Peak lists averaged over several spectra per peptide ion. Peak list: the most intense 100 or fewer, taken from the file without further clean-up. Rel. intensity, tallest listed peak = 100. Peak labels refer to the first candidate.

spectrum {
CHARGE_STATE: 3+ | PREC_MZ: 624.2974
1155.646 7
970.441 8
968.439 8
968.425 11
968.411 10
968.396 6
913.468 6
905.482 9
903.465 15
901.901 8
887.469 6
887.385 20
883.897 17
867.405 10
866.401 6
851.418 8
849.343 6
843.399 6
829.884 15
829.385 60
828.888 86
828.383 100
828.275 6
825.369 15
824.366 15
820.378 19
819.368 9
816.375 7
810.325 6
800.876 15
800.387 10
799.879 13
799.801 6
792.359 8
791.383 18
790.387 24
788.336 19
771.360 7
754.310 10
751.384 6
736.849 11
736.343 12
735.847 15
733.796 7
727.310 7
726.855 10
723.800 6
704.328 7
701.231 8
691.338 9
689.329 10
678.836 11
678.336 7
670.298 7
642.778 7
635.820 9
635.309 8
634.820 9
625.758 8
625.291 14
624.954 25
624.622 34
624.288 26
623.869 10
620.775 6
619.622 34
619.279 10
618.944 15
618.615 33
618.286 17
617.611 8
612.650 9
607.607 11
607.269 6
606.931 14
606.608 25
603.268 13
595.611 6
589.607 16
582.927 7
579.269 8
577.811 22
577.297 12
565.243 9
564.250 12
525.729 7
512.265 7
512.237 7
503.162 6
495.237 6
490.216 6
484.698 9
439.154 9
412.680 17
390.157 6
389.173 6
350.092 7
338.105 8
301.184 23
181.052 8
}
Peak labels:
301.184,y3
689.329,y7
790.387,y8
903.465,y9
577.297,y11 2+
634.820,y12 2+
678.336,y13 2+
735.847,y14 2+
799.879,y15 2+
828.383,y16 2+
968.411,b9
484.698,b9 2+
512.265,y10-NH3 2+
726.855,y14-H2O 2+
819.368,y16-H2O 2+
883.897,y17-NH3 2+
701.231,b7-NH3
825.369,b16-H2O 2+
618.286,prec-H2O 3+
618.615,prec-NH3 3+
624.288,prec 3+
618.944,prec-NH3 3+ iso1
619.279,prec-NH3 3+ iso2
624.622,prec 3+ iso1
624.954,prec 3+ iso2
625.291,prec 3+ iso3
678.836,y13 2+ iso1
736.343,y14 2+ iso1
736.849,y14 2+ iso2
791.383,y8 iso1
800.387,y15 2+ iso1
800.876,y15 2+ iso2
828.888,y16 2+ iso1
829.385,y16 2+ iso2
829.884,y16 2+ iso3
Plausible peptides:
- SQGQDSDIHITTTDAPGK | 99%
Modified residues: none
Molecular formula: C76H123N23O32
Calculated mass: 1869.8704 Da
Share of listed intensity explained: 54%
Bonds covered: 10 of 17
Stretches of unproven order: S1-Q2, I8-H9, T12-A15, P16-K18

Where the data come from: The sample was prepared from Zea mays. Ions fragmented via CID.